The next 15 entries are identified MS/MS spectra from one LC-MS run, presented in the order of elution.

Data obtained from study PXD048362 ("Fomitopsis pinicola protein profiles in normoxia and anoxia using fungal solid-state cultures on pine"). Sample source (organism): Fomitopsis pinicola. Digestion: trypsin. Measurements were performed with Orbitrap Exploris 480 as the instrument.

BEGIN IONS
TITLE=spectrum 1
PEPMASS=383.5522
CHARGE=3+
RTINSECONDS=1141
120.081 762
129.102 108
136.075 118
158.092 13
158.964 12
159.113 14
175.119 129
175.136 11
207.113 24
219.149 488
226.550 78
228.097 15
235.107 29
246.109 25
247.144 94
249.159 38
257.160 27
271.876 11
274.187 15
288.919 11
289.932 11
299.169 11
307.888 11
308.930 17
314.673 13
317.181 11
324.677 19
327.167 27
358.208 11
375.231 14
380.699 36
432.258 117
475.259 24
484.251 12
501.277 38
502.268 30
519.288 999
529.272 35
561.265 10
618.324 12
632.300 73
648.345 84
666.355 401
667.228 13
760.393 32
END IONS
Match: KAGDYIVLNR - 90%
Matched intensity: 30%
Backbone bonds with an ion: 4 of 9
From protein: glutamine--tRNA ligase (DAEQUDRAFT_749292, A0A165SV77)
Annotation: 120.08 -> b3-H2O(2+) | 136.08 -> imm. Y | 158.09 -> y1-NH3 | 175.12 -> y1 | 257.16 -> b3 | 324.68 -> b6(2+) | 475.26 -> y8(2+) | 502.27 -> y9-NH3(2+) | 648.35 -> b6

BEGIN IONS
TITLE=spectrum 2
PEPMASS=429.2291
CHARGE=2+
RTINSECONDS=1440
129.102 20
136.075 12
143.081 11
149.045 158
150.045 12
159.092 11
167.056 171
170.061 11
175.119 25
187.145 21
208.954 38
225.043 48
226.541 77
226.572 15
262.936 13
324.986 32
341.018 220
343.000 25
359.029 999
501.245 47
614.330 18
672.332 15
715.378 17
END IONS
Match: AATIYYR - 90%
Matched intensity: 6%
Backbone bonds with an ion: 4 of 6
Annotation: 136.08 -> imm. Y | 143.08 -> b2 | 175.12 -> y1 | 501.25 -> y3 | 614.33 -> y4 | 715.38 -> y5

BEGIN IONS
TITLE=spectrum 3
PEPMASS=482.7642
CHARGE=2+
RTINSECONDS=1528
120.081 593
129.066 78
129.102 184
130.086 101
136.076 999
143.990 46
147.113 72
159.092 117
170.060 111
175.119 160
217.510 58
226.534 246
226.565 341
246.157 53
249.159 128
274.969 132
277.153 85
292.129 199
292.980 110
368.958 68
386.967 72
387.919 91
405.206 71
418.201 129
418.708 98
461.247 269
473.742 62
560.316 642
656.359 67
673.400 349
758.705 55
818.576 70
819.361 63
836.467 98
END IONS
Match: GAYLVNTAR - 99%
Matched intensity: 51%
Backbone bonds with an ion: 6 of 8
Annotation: 129.07 -> b2 | 136.08 -> imm. Y | 175.12 -> y1 | 246.16 -> y2 | 249.16 -> int(YL-CO) | 277.15 -> int(YL) | 292.13 -> b3 | 461.25 -> y4 | 560.32 -> y5 | 673.40 -> y6 | 836.47 -> y7

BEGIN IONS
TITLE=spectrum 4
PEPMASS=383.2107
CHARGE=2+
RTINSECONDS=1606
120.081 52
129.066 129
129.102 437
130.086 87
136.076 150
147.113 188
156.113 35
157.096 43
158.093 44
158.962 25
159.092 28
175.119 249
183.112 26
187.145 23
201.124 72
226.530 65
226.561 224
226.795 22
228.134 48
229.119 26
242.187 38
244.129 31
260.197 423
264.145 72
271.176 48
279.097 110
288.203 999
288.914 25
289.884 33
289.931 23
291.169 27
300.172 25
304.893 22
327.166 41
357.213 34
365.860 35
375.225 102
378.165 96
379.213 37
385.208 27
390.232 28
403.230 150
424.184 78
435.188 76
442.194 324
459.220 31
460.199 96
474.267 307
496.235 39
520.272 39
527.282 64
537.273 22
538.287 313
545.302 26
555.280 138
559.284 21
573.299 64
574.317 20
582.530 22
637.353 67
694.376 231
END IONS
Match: AGVYDLK - 99%
Matched intensity: 39%
Backbone bonds with an ion: 6 of 6
Annotation: 129.07 -> b2 | 129.10 -> y1-H2O | 130.09 -> y1-NH3 | 136.08 -> imm. Y | 147.11 -> y1 | 228.13 -> b3 | 242.19 -> y2-H2O | 260.20 -> y2 | 357.21 -> y3-H2O | 375.23 -> y3 | 378.17 -> int(VYD) | 435.19 -> int(GVYD) | 520.27 -> y4-H2O | 538.29 -> y4 | 637.35 -> y5 | 694.38 -> y6

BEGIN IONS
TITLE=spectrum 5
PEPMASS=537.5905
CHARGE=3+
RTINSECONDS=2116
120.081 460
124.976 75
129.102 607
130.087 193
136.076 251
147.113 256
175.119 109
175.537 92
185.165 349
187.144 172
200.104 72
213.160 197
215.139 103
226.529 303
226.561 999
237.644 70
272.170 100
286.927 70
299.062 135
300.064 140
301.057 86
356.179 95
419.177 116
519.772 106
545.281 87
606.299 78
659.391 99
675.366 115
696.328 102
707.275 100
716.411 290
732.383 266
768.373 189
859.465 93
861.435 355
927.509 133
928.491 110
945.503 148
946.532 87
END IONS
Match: KC[+57.0215]IMYFGPNNNPR - 90%
Matched intensity: 18%
Backbone bonds with an ion: 5 of 12
Annotation: 120.08 -> imm. F | 136.08 -> imm. Y | 175.12 -> y1 | 272.17 -> y2 | 356.18 -> y6(2+) | 696.33 -> b5 | 768.37 -> y7

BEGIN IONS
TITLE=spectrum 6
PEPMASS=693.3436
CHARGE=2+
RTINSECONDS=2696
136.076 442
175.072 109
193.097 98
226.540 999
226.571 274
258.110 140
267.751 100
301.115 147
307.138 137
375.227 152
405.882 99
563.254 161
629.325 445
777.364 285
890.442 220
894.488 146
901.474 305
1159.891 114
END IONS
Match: SSTSEYTAAIIDK - 90%
Matched intensity: 23%
Backbone bonds with an ion: 3 of 12
From protein: Isocitrate dehydrogenase [NAD] subunit 2, mitochondrial (FOMPIDRAFT_1022325, S8EFI1)
Annotation: 136.08 -> imm. Y | 175.07 -> b2 | 258.11 -> b3-H2O | 375.23 -> y3 | 894.49 -> y8

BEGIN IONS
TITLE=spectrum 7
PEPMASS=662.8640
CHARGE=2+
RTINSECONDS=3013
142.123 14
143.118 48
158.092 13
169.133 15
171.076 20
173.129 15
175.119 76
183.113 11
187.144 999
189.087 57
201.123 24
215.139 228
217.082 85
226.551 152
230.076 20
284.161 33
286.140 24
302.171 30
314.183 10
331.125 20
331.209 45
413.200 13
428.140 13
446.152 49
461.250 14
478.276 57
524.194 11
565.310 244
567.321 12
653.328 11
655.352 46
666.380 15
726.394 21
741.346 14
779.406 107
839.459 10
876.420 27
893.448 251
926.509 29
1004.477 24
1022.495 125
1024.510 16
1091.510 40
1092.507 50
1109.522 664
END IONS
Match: AVDISIAPAAPGSR - 90%
Matched intensity: 7%
Backbone bonds with an ion: 5 of 13
From protein: Cleft lip and palate transmembrane 1 (FOMPIDRAFT_1141780, S8FQT0)
Annotation: 143.12 -> a2 | 158.09 -> y1-NH3 | 175.12 -> y1 | 286.14 -> b3 | 655.35 -> y7 | 726.39 -> y8 | 926.51 -> y10

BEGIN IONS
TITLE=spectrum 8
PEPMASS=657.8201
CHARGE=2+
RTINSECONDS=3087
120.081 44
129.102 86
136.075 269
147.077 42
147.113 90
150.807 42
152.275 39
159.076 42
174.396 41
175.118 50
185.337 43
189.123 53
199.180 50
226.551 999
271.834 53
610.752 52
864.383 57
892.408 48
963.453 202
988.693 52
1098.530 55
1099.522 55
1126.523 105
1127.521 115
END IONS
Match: VDGTRDTFAYVA - 90%
Matched intensity: 31%
Backbone bonds with an ion: 3 of 11
Annotation: 120.08 -> imm. F | 136.08 -> imm. Y | 189.12 -> y2 | 892.41 -> b8 | 963.45 -> b9 | 1126.52 -> b10 | 1127.52 -> b10 iso1

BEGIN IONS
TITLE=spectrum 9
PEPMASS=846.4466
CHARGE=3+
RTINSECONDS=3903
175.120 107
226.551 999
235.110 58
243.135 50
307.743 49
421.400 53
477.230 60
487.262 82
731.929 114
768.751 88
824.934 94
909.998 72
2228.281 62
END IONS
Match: YALELEGLKGTVAAETFKEPSQR - 90%
Matched intensity: 25%
Backbone bonds with an ion: 6 of 22
From protein: FAD-binding PCMH-type domain-containing protein (FOMPIDRAFT_90942, S8FYJ2)
Annotation: 175.12 -> y1 | 235.11 -> b2 | 477.23 -> b4 | 487.26 -> y4 | 824.93 -> y15(2+) | 910.00 -> y17(2+)

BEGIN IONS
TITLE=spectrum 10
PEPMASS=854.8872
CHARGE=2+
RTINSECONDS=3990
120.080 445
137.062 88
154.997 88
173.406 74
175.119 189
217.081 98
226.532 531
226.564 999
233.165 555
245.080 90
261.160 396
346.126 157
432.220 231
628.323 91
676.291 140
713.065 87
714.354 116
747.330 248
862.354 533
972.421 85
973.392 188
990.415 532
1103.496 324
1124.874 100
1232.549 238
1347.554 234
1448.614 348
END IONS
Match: FLTDELQDAEDAGER - 99%
Matched intensity: 64%
Backbone bonds with an ion: 9 of 14
Annotation: 120.08 -> imm. F | 175.12 -> y1 | 217.08 -> int(TD) | 233.17 -> a2 | 261.16 -> b2 | 346.13 -> int(TDE) | 432.22 -> y4 | 676.29 -> y6 | 747.33 -> y7 | 862.35 -> y8 | 973.39 -> y9-NH3 | 990.42 -> y9 | 1103.50 -> y10 | 1232.55 -> y11 | 1448.61 -> y13

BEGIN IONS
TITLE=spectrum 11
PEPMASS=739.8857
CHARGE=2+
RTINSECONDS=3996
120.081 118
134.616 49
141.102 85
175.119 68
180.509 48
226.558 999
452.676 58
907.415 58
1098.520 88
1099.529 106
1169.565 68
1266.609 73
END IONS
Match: LVPAYDQFIQER - 90%
Matched intensity: 29%
Backbone bonds with an ion: 4 of 11
From protein: Ribosome biogenesis protein ERB1 (ERB1, S8FX89)
Annotation: 120.08 -> imm. F | 175.12 -> y1 | 1098.52 -> y8 | 1099.53 -> y8 iso1 | 1169.57 -> y9 | 1266.61 -> y10

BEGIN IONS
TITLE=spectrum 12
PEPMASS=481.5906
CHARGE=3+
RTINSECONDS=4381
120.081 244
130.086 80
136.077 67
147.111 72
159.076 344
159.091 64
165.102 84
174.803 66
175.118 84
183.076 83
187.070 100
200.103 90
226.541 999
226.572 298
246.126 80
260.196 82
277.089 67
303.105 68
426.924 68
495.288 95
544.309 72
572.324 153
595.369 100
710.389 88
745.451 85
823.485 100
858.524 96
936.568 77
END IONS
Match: AQFC[+57.0215]LLDHLGIR - 99%
Matched intensity: 22%
Backbone bonds with an ion: 6 of 11
Annotation: 120.08 -> imm. F | 175.12 -> y1 | 183.08 -> b2-NH3 | 200.10 -> b2 | 595.37 -> y5 | 710.39 -> y6 | 823.49 -> y7 | 936.57 -> y8

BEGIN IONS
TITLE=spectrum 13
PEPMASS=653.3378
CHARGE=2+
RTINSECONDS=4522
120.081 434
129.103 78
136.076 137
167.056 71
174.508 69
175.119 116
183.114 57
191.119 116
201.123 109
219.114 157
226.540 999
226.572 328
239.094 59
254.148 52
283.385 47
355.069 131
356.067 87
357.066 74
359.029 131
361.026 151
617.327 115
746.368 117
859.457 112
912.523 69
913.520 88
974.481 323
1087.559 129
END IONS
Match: FAIDLEDEVVR - 99%
Matched intensity: 37%
Backbone bonds with an ion: 6 of 10
From protein: NAD(P) transhydrogenase, mitochondrial (FOMPIDRAFT_125008, S8ELV9)
Annotation: 120.08 -> imm. F | 175.12 -> y1 | 191.12 -> a2 | 219.11 -> b2 | 617.33 -> y5 | 746.37 -> y6 | 859.46 -> y7 | 974.48 -> y8 | 1087.56 -> y9

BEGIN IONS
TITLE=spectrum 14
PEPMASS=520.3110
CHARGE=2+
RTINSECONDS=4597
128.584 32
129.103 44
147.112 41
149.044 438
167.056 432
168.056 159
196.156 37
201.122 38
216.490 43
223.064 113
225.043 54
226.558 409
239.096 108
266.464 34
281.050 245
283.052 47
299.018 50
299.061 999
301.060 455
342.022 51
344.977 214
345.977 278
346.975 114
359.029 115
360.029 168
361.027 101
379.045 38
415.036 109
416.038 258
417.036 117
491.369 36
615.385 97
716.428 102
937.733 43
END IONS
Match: [-17.0265]-QIVTGLNIAK - 90%
Matched intensity: 6%
Backbone bonds with an ion: 3 of 9
Annotation: 129.10 -> y1-H2O | 147.11 -> y1 | 201.12 -> y2-NH3 | 615.39 -> y6 | 716.43 -> y7

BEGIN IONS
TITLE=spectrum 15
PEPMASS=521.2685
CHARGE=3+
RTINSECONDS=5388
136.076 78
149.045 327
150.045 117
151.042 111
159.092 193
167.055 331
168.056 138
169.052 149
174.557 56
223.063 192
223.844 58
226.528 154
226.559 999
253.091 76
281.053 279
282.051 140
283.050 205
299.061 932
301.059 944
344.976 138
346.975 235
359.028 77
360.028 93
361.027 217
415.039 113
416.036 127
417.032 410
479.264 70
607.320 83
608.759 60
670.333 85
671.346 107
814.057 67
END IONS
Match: HDLLQWVYQFGR - 90%
Matched intensity: 8%
Backbone bonds with an ion: 4 of 11
From protein: DUF1682-domain-containing protein (FOMPIDRAFT_1142145, S8EFJ4)
Annotation: 136.08 -> imm. Y | 159.09 -> imm. W | 253.09 -> b2 | 479.26 -> b4 | 607.32 -> b5 | 670.33 -> y5